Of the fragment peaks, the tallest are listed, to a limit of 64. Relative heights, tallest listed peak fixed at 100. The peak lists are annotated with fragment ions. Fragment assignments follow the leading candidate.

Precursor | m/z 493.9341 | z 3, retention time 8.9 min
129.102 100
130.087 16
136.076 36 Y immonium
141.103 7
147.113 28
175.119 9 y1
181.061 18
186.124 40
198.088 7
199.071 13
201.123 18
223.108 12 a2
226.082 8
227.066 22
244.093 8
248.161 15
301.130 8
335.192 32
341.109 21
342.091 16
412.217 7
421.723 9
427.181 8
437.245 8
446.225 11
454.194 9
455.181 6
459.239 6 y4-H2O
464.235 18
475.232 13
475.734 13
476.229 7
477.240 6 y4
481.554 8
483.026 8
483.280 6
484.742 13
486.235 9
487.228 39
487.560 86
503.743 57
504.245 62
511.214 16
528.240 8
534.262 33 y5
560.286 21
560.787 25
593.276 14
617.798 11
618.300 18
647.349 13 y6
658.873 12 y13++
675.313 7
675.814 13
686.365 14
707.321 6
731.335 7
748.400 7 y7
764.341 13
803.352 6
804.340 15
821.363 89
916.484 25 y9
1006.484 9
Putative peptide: YSGKKPATLGSNTR, probability 0.90
PTMs: none
Molecular formula: C63H106N20O21
Monoisotopic mass: 1478.7841 Da
Share of listed intensity explained: 13%
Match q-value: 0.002
Protein: UDP-glucuronosyltransferase 2A3 (Ugt2a3, Q8BWQ1)
Measured neutral mass: 1478.780 Da
Likely interfering peptide: QDDLGKGGNEESTK, 3+, precursor 493.23. Ions: y1 147.113, b2 244.093, y2 248.161, y3 335.192, y4 464.235, y5 593.276, y6 707.321, y7 764.341, y8 821.363, y10 1006.484

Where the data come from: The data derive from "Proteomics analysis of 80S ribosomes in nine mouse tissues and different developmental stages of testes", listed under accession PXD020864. Origin (species): Mus musculus. Sample details: material: liver; time: adult; extract: 80S ribosome (monosome) proteins. Cleaved with trypsin. Acquired on Orbitrap Fusion Lumos with HCD.